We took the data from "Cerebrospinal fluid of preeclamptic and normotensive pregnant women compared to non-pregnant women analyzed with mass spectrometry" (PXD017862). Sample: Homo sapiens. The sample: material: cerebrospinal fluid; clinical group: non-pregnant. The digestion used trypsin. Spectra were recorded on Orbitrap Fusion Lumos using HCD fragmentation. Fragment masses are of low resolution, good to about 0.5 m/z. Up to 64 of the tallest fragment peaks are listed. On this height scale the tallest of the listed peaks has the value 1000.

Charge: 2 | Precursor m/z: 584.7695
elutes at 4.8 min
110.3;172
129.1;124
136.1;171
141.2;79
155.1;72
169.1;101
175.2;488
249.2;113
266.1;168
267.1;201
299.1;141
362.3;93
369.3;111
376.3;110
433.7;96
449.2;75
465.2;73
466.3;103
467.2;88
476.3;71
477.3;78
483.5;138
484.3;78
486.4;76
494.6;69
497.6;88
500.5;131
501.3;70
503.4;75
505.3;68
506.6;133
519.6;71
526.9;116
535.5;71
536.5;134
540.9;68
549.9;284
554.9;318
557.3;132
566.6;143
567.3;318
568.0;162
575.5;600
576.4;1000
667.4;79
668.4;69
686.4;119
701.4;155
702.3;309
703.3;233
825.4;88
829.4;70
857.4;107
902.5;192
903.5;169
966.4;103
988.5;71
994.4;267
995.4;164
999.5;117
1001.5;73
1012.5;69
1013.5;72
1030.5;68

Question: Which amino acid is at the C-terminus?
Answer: Arginine, written R.

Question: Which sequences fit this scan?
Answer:
- YYRENMHR (0.95)

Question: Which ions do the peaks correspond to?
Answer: 175.2 is y1, 557.3 is y4, 686.4 is y5, 503.4 is y7^2, 483.5 is b3, 857.4 is b6, 994.4 is b7, 825.4 is y6-NH3, 988.5 is y7-NH3, 465.2 is b3-H2O, 466.3 is b3-NH3, 299.1 is a2, 829.4 is a6, 575.5 is precursor-H2O^2, 110.3 is immonium H, 995.4 is b7 M+1

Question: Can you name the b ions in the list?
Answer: b3, b6 and b7.

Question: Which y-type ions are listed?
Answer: y1, y4, y5 and y7.

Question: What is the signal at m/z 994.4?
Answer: The peak at m/z 994.4 belongs to b7, i.e. the first 7 residues (YYRENMH), charge 1+.

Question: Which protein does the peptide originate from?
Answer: Major prion protein (PRNP, P04156), residues 149 to 156.